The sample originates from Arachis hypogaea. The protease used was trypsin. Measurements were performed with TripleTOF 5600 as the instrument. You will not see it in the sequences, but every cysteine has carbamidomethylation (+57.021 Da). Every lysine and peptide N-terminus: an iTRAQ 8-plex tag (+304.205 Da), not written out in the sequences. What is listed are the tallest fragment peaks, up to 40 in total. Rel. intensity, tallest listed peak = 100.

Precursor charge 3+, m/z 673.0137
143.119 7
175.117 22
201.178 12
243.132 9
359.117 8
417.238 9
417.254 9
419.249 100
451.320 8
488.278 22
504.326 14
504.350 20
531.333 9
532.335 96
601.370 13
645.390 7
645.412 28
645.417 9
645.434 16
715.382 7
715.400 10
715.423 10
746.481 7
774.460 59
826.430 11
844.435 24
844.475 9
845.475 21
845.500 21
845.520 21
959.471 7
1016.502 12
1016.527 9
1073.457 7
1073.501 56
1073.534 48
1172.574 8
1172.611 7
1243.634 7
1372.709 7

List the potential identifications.
NILEAVGGDENLALER 99%

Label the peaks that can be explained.
175.12,y1+ +R
417.24,y3+ +LE
488.28,y4+ +A
601.37,y5+ +L
715.40,y6+ +N
844.44,y7+ +E
959.47,y8+ +D
1016.50,y9+ +G
1073.53,y10+ +G
1172.57,y11+ +V
1243.63,y12+ +A
419.25,b1+ +N
532.34,b2+ +I
645.42,b3+ +L
774.46,b4+ +E
845.50,b5+ +A
826.43,y7-H2O+
504.35,a2+
243.13,internal LE
359.12,internal DEN

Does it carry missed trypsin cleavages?
Missed sites: 0.

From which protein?
E2 ubiquitin-conjugating enzyme (Ahy_A08g041189, A0A445C1Y5), residues 191 to 206; number of other genes with the same peptide: 1.

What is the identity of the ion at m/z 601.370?
m/z 601.370 represents y5+, namely the last 5 residues (LALER), charge 1+.

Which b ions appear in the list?
b1, b2, b3, b4 and b5.